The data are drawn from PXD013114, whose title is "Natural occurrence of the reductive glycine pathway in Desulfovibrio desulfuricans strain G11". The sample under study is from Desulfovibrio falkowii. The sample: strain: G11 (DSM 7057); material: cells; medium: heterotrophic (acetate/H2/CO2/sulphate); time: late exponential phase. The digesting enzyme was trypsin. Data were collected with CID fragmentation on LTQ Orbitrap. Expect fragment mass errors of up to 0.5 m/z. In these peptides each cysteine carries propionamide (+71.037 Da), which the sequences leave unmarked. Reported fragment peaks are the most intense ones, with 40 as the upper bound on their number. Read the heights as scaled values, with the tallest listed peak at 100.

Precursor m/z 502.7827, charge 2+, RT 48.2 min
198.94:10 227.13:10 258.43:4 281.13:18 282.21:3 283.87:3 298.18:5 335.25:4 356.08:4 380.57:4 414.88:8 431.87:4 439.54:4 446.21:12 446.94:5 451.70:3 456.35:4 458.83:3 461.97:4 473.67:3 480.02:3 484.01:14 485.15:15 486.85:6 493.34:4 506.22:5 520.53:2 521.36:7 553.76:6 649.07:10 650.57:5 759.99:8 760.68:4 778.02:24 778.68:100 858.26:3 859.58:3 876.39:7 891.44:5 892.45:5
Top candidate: IIEKWMGK
Match confidence: toss-up
Not ruled out: LLEKWMGK - toss-up
Precursor neutral mass: 1003.551 Da
Fragment matches, taking the likeliest candidate: 198.94: a2 | 227.13: b2 | 335.25: y3 | 356.08: b3 | 446.21: y7^2+ | 484.01: b4 | 521.36: y4 | 649.07: y5 | 778.68: y6 | 858.26: b7 | 891.44: y7